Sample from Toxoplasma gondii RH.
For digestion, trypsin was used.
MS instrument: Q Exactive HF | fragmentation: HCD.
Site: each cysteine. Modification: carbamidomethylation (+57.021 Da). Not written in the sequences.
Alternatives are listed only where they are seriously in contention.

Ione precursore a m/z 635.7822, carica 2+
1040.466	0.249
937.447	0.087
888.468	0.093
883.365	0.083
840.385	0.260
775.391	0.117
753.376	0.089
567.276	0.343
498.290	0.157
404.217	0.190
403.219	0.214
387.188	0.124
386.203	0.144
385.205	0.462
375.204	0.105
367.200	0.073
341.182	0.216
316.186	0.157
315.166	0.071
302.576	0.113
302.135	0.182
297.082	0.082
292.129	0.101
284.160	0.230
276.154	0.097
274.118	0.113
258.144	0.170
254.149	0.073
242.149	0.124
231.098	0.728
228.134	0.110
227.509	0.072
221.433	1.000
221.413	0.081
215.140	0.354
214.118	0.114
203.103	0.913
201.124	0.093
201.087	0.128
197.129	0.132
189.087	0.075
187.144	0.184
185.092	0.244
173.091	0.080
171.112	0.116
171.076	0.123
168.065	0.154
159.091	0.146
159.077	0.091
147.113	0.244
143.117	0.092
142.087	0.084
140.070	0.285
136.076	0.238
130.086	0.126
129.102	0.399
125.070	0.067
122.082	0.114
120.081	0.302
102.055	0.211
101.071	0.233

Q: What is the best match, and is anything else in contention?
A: TEAESWYQT[+27.9949]K (fairly confident, 90%)

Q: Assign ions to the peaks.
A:
  101.071 immonium Q
  102.055 immonium E
  129.102 y1-H2O
  130.086 y1-NH3
  136.076 immonium Y
  147.113 y1
  159.091 immonium W
  203.103 a2
  231.098 b2
  258.144 y2-H2O
  276.154 y2
  302.135 b3
  386.203 y3-H2O
  387.188 y3-NH3
  404.217 y3
  567.276 y4
  840.385 y6
  1040.466 y8

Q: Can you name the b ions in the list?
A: b2 and b3.

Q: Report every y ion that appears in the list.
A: y1, y2, y3, y4, y6 and y8.